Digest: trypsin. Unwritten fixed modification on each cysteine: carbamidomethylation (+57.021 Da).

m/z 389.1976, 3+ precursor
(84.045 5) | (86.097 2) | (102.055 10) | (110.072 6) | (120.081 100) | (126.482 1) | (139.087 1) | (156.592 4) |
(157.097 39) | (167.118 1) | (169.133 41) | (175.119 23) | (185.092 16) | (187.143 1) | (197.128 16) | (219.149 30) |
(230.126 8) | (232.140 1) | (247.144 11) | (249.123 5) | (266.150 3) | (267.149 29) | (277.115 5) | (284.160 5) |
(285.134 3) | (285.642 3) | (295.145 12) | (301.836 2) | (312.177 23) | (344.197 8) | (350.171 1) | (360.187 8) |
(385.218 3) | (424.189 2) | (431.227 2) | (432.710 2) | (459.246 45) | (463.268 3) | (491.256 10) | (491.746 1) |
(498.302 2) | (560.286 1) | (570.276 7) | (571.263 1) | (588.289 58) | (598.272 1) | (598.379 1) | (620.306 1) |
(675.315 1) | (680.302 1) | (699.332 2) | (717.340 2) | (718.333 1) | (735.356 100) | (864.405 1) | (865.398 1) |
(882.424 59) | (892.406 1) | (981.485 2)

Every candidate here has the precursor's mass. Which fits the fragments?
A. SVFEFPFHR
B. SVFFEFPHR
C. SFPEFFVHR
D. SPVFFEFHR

D: SPVFFEFHR. The b and y ion matches total 5 for A, 3 for B, 3 for C and 13 for D.

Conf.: confident, 99%
Fragment assignments:
120.081  imm(F)
735.356  y5
882.424  y6
588.289  y4
459.246  y3
169.133  int(PV-CO)
157.097  a2
219.149  int(VF-CO)
267.149  int(FF-CO)
312.177  y2
175.119  y1
185.092  b2
197.128  int(PV)
295.145  int(FF)
247.144  int(VF)
102.055  imm(E)
491.256  y7^2
344.197  int(PVF)
230.126  y3^2
360.187  y8^3
570.276  y4-H2O
110.072  imm(H)
284.160  b3
84.045  imm(E-H2O)
156.592  y2^2
266.150  b3-H2O
285.642  y4-H2O^2
285.134  int(FH)
981.485  y7
717.340  y5-H2O
424.189  int(FFE)
431.227  b4
432.710  y6-H2O^2
620.306  int(PVFFE)
718.333  y5-NH3
864.405  y6-H2O
571.263  y4-NH3
865.398  y6-NH3
560.286  b5-H2O